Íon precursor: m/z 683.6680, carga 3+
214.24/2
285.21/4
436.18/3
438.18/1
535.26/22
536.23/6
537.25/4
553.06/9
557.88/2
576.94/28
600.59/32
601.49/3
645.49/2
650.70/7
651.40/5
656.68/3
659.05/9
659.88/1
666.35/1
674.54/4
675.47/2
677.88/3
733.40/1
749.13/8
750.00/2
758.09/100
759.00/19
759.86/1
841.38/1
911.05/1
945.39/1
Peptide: VC(triox)AGRPTPDSQSKPSETLK [35%]; else other [65%]
Precursor neutral mass: 2047.982 Da
Explained peaks:
214.24/2 "?"
285.21/4 "?"
436.18/3 "?"
438.18/1 "?"
535.26/22 "b5"
536.23/6 "b5 isotope"
537.25/4 "?"
553.06/9 "y10++"
557.88/2 "?"
576.94/28 "y16+++"
600.59/32 "y17+++"
601.49/3 "?"
645.49/2 "?"
650.70/7 "?"
651.40/5 "?"
656.68/3 "?"
659.05/9 "y12++"
659.88/1 "?"
666.35/1 "?"
674.54/4 "y6"
675.47/2 "y6 isotope"
677.88/3 "parent-H2O+++"
733.40/1 "b7"
749.13/8 "y14-H2O++"
750.00/2 "?"
758.09/100 "y14++"
759.00/19 "?"
759.86/1 "?"
841.38/1 "?"
911.05/1 "?"
945.39/1 "b9"

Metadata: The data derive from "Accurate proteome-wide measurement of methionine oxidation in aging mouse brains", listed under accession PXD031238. Sample origin: Mus musculus. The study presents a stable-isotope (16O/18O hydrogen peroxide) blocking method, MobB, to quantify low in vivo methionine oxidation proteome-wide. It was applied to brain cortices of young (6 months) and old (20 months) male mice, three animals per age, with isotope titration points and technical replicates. Cortex lysed in SDS/TEAB, oxidized with 18O or 16O H2O2, reduced, alkylated, S-trap trypsin digest; light/heavy titration mixes, high-pH C18 spin fractionation; nanoLC C18 on Orbitrap Fusion Lumos, DDA with ion-trap CID MS2. Recorded for this sample: strain: C57BL/6; material: brain cortex. The protein sample was treated with trypsin for digestion. Fragmentation by CID; spectra measured on Orbitrap Fusion Lumos. Expect fragment mass errors of up to 0.5 m/z.